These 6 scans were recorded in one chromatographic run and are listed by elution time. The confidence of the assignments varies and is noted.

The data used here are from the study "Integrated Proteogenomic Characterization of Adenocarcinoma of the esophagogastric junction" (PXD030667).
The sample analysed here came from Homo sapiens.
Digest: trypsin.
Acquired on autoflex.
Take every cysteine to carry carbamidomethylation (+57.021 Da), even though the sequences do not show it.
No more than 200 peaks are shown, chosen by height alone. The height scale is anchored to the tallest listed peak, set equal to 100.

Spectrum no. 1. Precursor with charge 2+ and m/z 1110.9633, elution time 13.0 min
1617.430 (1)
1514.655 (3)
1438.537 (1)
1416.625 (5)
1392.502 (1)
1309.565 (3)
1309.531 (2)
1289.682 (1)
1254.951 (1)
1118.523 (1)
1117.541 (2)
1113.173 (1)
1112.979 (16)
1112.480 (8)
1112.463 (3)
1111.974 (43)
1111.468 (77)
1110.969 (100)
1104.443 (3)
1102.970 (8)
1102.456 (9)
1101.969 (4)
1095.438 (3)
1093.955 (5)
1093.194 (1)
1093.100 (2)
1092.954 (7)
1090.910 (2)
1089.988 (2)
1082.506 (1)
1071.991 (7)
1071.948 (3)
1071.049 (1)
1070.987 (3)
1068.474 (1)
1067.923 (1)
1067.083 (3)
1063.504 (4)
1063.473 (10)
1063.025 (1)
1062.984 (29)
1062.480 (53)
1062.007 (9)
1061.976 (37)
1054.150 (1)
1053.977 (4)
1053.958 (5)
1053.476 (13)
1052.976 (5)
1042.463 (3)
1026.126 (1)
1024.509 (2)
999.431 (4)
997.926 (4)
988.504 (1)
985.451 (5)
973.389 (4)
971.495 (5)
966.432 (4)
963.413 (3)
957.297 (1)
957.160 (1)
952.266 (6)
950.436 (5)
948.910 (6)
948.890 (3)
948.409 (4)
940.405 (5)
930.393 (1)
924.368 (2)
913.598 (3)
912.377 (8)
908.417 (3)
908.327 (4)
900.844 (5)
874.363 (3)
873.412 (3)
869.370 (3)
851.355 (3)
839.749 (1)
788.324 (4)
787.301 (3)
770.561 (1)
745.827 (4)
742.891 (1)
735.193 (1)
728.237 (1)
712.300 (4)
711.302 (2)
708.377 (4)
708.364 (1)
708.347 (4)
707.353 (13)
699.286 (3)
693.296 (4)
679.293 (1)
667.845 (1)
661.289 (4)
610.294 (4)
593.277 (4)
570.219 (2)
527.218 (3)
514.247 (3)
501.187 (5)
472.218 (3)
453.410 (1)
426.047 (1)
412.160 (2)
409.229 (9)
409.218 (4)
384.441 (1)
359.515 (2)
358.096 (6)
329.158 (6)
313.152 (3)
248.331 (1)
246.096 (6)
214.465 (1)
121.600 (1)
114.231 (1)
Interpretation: HSTPSNSSNPSGPPS[Phospho]PNSPHR (0.90); else HSTPSNSSNPS[Phospho]GPPSPNSPHR (0.05)
Intensity explained: 61%; Cleavages seen: 10 of 20; Taxon: Homo sapiens; Order not shown by the fragments: S2-T3, P4-S7, P10-G12, N17-S18, P19-R21
Peak assignments under the best match: 409.229: y3, 610.294: y5, 707.353: y6, 874.363: y7, 1068.474: y9, 1309.565: y12, 712.300: y13^2, 948.409: y18^2, 1042.463: y20^2, 711.302: b7, 912.377: b9, 593.277: y5-NH3, 514.247: y10-H3PO4^2, 693.296: b7-H2O, 1416.625: b15-H3PO4, 1061.976: parent-H3PO4^2, 1101.969: parent-H2O^2, 1102.456: parent-NH3^2, 1110.969: parent^2, 948.910: y18^2+i, 1062.480: parent-H3PO4^2+i, 1062.984: parent-H3PO4^2+2i, 1111.468: parent^2+i, 1111.974: parent^2+2i, 1112.480: parent^2+3i

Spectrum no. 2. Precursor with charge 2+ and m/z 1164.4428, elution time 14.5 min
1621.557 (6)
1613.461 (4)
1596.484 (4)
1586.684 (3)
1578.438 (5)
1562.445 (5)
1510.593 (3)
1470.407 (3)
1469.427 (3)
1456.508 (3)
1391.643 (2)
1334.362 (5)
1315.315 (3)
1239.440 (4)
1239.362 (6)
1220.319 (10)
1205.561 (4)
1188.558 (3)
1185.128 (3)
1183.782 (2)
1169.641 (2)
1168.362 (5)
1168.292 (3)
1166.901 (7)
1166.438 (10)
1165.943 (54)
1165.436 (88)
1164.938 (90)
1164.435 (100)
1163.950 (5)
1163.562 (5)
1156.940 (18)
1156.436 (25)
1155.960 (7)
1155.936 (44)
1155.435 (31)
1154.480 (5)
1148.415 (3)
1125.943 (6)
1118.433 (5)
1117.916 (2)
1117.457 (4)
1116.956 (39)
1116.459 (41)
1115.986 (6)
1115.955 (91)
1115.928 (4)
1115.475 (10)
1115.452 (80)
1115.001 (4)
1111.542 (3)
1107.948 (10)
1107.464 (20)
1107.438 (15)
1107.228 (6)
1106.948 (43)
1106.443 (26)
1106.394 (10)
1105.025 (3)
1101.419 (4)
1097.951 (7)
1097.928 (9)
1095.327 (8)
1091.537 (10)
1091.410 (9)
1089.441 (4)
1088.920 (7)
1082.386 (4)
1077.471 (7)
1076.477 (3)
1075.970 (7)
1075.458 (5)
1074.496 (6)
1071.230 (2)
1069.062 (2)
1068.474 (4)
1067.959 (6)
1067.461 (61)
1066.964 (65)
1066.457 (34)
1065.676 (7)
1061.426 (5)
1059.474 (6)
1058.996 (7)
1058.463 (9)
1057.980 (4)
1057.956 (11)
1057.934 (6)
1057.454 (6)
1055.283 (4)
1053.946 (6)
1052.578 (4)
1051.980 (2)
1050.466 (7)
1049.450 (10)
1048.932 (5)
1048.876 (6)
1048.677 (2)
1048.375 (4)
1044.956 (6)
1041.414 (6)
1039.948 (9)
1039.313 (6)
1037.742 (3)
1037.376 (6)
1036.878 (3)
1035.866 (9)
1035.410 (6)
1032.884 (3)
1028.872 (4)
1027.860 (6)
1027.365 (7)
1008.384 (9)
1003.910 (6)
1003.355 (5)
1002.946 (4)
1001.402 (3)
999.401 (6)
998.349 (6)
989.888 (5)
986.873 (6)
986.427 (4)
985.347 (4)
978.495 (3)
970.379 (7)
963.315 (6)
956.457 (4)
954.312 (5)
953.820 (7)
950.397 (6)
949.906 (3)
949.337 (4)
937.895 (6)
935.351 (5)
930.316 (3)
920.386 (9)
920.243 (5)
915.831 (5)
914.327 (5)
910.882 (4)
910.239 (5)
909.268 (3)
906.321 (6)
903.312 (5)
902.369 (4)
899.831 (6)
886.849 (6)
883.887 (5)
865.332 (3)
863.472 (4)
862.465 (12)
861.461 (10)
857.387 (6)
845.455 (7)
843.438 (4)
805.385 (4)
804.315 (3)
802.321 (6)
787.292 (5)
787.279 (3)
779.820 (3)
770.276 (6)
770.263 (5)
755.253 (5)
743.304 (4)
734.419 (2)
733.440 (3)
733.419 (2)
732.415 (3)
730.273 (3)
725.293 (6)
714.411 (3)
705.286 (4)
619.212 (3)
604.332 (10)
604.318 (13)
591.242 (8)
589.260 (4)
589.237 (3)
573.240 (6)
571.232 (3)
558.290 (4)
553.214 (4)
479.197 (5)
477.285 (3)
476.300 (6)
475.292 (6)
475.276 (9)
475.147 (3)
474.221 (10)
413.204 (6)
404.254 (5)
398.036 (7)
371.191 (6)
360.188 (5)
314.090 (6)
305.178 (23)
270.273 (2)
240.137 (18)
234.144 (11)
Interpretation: EKTDDT[Phospho]S[Phospho]GEDNDEKEAVASK (0.85); else EKT[Phospho]DDTS[Phospho]GEDNDEKEAVASK (0.10)
Intensity explained: 30%; Cleavages seen: 15 of 19; Taxon: Homo sapiens; Order not shown by the fragments: E1-K2, G8-E9, D10-D12
Peak assignments under the best match: 234.144: y2, 305.178: y3, 404.254: y4, 475.292: y5, 604.332: y6, 732.415: y7, 861.461: y8, 1205.561: y11, 1391.643: y13, 779.820: y14^2, 985.347: y17^2, 1035.866: y18^2, 474.221: b4, 589.237: b5, 770.263: b6, 1596.484: b13, 1091.410: b19^2, 714.411: y7-H2O, 1188.558: y11-NH3, 986.873: y18-H3PO4^2, 1027.365: y18-NH3^2, 240.137: b2-H2O, 571.232: b5-H2O, 920.243: b7-NH3, 1220.319: b10-H2O, 1334.362: b11-H2O, 1578.438: b13-H2O, 953.820: b16-H2O^2, 1003.355: b17-H2O^2, 1082.386: b19-H2O^2, 1115.452: parent-H3PO4^2, 1155.435: parent-H2O^2, 371.191: EAVA internal, 733.419: y7+i, 734.419: y7+2i, 1027.860: y18-NH3^2+i, 1115.955: parent-H3PO4^2+i, 1116.459: parent-H3PO4^2+2i, 1116.956: parent-H3PO4^2+3i, 1155.936: parent-H2O^2+i, 1156.436: parent-H2O^2+2i, 1156.940: parent-H2O^2+3i

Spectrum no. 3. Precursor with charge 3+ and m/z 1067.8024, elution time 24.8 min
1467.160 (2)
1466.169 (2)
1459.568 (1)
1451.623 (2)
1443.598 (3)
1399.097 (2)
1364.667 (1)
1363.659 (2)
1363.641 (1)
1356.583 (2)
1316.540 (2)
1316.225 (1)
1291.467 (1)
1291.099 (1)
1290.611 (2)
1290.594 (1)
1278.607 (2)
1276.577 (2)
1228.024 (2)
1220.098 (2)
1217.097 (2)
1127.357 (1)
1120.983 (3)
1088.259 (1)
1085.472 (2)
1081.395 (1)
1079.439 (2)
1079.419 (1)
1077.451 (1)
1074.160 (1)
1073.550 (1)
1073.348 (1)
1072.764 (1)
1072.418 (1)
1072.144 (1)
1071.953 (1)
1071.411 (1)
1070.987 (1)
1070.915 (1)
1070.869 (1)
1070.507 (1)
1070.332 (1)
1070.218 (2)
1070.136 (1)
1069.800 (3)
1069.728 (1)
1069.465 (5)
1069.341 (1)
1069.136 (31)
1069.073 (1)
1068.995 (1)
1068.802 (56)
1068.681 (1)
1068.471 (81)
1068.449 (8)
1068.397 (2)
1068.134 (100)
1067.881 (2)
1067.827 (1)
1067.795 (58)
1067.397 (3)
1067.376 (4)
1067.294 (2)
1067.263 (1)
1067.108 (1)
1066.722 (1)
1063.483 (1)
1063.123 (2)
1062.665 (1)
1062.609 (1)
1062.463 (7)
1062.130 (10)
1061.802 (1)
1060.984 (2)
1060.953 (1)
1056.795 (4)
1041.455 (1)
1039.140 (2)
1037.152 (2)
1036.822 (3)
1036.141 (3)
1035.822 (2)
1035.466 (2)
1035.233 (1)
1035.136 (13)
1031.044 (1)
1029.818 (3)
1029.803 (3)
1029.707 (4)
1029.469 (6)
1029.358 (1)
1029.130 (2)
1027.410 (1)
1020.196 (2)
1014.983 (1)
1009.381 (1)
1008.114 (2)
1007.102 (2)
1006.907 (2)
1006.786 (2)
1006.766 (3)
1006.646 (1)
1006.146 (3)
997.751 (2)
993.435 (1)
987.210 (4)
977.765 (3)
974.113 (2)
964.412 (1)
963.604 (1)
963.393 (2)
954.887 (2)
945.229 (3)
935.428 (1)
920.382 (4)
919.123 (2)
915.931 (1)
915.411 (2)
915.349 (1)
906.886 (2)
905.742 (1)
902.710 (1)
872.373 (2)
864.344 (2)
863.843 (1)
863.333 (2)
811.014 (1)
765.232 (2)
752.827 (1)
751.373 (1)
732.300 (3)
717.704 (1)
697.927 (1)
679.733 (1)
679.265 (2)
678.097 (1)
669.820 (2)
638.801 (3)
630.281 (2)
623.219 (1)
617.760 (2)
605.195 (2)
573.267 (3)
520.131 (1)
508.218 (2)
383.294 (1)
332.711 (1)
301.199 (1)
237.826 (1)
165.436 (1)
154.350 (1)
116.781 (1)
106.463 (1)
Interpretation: S[Phospho]PSPSSPAAVNHHSSSDISPVSNESTSSSPGK (0.55)
Peak assignments: 993.435: y10, 1276.577: y13, 638.801: y13^2, 1363.641: y14, 1120.983: y22^2, 623.219: b6, 863.333: b17^2, 963.393: b19^2, 630.281: y13-NH3^2, 605.195: b6-H2O, 669.820: b14-H3PO4^2, 954.887: b19-NH3^2, 1399.097: b28-NH3^2, 1035.136: parent-H3PO4^3, 1061.802: parent-H2O^3, 1062.130: parent-NH3^3, 1067.795: parent^3, 1035.466: parent-H3PO4^3+i, 1062.463: parent-NH3^3+i, 1068.134: parent^3+i, 1068.471: parent^3+2i, 1068.802: parent^3+3i

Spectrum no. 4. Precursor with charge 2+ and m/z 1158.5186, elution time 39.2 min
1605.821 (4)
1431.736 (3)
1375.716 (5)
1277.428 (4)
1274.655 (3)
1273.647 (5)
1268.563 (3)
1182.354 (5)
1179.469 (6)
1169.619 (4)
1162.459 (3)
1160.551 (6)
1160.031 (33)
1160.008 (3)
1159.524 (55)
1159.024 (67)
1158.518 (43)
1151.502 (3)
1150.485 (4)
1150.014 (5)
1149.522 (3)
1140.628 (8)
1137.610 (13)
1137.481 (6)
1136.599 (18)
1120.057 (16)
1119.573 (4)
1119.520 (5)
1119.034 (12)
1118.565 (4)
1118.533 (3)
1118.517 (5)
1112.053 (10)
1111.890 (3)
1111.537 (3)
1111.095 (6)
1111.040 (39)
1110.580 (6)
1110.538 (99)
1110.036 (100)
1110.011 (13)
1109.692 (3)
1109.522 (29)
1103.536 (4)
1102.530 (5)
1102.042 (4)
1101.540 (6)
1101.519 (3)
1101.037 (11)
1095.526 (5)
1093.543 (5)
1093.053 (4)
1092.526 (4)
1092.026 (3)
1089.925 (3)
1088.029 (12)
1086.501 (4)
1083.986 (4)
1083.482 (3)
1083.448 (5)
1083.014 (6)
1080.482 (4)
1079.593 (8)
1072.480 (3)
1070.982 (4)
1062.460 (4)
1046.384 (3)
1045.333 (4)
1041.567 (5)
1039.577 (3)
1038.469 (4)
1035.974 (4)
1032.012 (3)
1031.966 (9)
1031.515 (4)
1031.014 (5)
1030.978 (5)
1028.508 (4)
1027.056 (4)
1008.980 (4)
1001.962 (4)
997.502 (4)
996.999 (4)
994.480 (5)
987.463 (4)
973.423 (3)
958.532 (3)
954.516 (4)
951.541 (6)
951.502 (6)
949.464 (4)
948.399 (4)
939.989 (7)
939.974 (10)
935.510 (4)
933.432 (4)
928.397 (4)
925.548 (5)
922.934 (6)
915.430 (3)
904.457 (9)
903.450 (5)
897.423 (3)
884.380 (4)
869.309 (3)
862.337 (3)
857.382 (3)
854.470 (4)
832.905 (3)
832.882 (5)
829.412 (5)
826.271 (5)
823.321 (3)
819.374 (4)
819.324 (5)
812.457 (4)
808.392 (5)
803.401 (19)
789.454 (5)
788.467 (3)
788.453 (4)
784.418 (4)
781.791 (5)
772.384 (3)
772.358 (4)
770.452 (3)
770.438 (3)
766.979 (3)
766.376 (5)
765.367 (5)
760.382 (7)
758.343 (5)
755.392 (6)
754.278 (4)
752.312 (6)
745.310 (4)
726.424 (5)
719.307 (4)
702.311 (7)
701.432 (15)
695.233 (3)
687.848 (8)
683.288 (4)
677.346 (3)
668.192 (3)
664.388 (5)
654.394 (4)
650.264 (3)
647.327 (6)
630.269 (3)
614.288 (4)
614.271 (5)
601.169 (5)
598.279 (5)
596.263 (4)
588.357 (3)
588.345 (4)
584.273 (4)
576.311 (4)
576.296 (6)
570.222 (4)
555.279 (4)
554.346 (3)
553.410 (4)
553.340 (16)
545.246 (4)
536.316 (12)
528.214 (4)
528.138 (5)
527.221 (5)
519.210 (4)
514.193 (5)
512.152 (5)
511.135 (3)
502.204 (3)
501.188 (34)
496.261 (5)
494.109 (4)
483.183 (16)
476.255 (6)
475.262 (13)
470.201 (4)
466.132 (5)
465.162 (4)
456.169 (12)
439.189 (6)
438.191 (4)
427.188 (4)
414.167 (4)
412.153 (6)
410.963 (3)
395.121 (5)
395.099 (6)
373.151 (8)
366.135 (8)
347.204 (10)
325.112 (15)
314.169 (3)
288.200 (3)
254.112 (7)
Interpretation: YGTMAEGRS[Phospho]EDNLSATPPALR (0.40); else YGT[Phospho]MAEGRSEDNLSATPPALR (0.15)
Peak assignments under the best match: 288.200: y2, 553.340: y5, 654.394: y6, 812.457: y8, 925.548: y9, 1039.577: y10, 1277.428: b11, 536.316: y5-NH3, 1136.599: y11-H2O, 1179.469: b11-H3PO4, 823.321: b15-NH3^2, 1062.460: b20-H2O^2, 1109.522: parent-H3PO4^2, 1149.522: parent-H2O^2, 1150.014: parent-NH3^2, 1158.518: parent^2, 554.346: y5+i, 1137.610: y11-H2O+i, 1159.024: parent^2+i, 1159.524: parent^2+2i, 1160.031: parent^2+3i

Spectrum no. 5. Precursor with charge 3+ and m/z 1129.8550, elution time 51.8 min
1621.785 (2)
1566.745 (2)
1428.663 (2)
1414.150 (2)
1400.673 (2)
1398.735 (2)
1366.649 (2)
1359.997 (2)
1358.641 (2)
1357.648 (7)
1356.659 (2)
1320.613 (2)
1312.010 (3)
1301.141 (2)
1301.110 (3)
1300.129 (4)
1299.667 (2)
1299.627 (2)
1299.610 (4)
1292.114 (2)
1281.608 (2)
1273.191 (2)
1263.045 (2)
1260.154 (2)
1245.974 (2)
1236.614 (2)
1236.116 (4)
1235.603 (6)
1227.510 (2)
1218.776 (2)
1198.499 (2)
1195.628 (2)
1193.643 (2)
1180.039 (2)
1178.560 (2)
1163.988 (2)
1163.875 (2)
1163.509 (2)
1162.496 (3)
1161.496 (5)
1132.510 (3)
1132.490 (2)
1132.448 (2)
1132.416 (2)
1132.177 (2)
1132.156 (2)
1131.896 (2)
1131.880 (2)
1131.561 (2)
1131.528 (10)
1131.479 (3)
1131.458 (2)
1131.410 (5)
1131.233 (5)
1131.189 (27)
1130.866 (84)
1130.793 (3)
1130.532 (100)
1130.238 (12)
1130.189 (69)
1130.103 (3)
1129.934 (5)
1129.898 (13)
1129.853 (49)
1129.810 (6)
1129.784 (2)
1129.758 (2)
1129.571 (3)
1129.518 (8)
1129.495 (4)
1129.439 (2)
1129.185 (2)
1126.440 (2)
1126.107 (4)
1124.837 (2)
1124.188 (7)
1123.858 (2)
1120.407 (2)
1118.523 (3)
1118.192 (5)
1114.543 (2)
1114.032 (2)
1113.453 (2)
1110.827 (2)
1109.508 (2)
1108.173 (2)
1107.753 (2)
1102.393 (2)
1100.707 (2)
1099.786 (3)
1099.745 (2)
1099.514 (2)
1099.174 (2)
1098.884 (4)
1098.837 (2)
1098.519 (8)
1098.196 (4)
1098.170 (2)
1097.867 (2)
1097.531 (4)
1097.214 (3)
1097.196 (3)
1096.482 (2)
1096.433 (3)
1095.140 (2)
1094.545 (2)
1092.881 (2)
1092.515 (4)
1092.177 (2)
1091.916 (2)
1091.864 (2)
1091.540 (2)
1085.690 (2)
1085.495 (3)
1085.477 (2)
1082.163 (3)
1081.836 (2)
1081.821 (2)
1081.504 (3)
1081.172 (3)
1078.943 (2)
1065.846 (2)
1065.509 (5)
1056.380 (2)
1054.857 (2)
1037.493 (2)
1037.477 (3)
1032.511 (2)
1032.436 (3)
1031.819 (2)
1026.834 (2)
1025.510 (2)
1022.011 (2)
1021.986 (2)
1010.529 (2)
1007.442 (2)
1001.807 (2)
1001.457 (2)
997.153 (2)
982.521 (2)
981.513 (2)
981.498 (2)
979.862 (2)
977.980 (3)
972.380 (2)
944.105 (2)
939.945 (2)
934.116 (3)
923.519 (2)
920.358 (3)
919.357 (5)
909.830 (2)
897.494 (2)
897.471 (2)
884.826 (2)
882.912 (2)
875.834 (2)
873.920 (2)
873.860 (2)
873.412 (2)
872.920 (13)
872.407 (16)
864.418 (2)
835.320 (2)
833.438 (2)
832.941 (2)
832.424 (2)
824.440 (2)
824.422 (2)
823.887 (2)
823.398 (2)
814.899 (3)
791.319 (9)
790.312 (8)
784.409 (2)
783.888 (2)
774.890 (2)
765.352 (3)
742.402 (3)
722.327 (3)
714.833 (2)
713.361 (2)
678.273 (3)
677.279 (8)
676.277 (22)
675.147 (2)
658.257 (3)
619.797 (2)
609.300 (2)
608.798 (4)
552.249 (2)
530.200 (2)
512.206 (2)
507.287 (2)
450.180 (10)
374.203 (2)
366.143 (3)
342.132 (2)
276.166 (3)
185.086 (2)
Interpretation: KSPSDVKPLPS[Phospho]PDTDVPLSSVEIENPETSDQ (0.30); else KSPSDVKPLPSPDTDVPLS[Phospho]SVEIENPETSDQ (0.30); else KSPSDVKPLPSPDTDVPLSS[Phospho]VEIENPETSDQ (0.25)
Taxon: Homo sapiens
Peak assignments under the best match: 450.180: y4, 676.277: y6, 790.312: y7, 919.357: y8, 1032.436: y9, 1161.496: y10, 742.402: b7, 608.798: b11^2, 1428.663: b13, 714.833: b13^2, 765.352: b14^2, 872.407: b16^2, 1114.032: b21^2, 1178.560: b22^2, 1299.610: b24^2, 1356.659: b25^2, 658.257: y6-H2O, 1400.673: a13, 1097.196: parent-H3PO4^3, 1123.858: parent-H2O^3, 1124.188: parent-NH3^3, 1129.853: parent^3, 609.300: b11^2+i, 677.279: y6+i, 920.358: y8+i, 1097.531: parent-H3PO4^3+i, 1097.867: parent-H3PO4^3+2i, 1098.196: parent-H3PO4^3+3i, 1162.496: y10+i, 1163.509: y10+2i

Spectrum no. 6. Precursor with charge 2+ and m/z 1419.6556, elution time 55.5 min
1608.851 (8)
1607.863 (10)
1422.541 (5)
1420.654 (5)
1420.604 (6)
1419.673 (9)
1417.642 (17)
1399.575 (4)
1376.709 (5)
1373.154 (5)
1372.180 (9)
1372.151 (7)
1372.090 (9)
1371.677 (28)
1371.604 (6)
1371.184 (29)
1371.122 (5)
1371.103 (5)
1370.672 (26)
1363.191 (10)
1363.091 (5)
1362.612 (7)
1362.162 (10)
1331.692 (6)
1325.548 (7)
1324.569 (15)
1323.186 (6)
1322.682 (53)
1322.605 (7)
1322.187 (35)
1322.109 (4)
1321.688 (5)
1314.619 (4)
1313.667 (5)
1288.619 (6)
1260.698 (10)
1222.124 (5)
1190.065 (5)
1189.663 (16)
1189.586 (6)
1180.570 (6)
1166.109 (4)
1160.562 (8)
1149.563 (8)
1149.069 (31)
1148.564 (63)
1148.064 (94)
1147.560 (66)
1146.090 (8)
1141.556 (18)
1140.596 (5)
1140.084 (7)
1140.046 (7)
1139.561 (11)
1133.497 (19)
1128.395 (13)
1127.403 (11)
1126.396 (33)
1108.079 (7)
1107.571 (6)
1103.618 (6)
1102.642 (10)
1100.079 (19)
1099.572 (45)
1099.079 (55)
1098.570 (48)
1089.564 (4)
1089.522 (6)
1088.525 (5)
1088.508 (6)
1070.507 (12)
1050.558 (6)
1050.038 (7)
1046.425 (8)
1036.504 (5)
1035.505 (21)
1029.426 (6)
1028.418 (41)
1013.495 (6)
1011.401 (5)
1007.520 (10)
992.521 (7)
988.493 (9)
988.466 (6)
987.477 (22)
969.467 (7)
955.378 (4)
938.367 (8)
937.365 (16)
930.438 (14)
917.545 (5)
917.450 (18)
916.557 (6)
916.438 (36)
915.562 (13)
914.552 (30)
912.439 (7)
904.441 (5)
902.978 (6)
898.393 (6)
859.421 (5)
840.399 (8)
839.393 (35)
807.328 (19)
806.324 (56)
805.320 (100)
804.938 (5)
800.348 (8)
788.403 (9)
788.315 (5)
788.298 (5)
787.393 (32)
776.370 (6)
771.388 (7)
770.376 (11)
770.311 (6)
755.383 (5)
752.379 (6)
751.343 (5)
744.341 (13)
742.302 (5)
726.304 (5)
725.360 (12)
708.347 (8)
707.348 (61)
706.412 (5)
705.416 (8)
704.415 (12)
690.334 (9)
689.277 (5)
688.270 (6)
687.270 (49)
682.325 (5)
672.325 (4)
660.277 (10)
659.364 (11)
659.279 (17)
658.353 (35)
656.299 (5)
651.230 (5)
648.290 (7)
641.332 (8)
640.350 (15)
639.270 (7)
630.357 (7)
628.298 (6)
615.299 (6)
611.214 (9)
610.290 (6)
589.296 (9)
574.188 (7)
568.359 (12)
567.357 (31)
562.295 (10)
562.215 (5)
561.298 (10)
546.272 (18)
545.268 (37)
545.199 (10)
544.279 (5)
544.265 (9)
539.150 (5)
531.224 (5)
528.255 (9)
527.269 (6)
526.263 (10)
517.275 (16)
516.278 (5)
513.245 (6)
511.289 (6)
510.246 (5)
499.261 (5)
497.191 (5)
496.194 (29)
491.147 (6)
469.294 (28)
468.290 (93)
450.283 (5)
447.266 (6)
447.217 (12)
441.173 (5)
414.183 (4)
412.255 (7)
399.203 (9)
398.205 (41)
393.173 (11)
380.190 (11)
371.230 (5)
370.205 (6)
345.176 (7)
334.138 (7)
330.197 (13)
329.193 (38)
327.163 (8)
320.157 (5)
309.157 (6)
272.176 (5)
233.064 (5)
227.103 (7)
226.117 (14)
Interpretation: ISYT[Phospho]PPES[Phospho]PVPSYASSTPLHVPVPR (0.65); else IS[Phospho]YTPPES[Phospho]PVPSYASSTPLHVPVPR (0.30)
Taxon: Homo sapiens
Peak assignments under the best match: 468.290: y4, 567.357: y5, 704.415: y6, 914.552: y8, 1102.642: y10, 1189.663: y11, 1260.698: y12, 1607.863: y15, 1147.560: y21^2, 545.199: b4, 450.283: y4-H2O, 1050.038: y20-H3PO4^2, 1098.570: y21-H3PO4^2, 447.217: b4-H3PO4, 544.279: b5-H3PO4, 641.332: b6-H3PO4, 770.376: b7-H3PO4, 937.365: b8-H3PO4, 1133.497: b10-H3PO4, 1370.672: parent-H3PO4^2, 447.266: PLHV internal, 687.270: PPES[Phospho]PV internal, 469.294: y4+i, 568.359: y5+i, 688.270: PPES[Phospho]PV internal+i, 689.277: PPES[Phospho]PV internal+2i, 705.416: y6+i, 915.562: y8+i, 938.367: b8-H3PO4+i, 1099.079: y21-H3PO4^2+i, 1099.572: y21-H3PO4^2+2i, 1100.079: y21-H3PO4^2+3i, 1148.064: y21^2+i, 1148.564: y21^2+2i, 1149.069: y21^2+3i, 1371.184: parent-H3PO4^2+i, 1371.677: parent-H3PO4^2+2i, 1372.180: parent-H3PO4^2+3i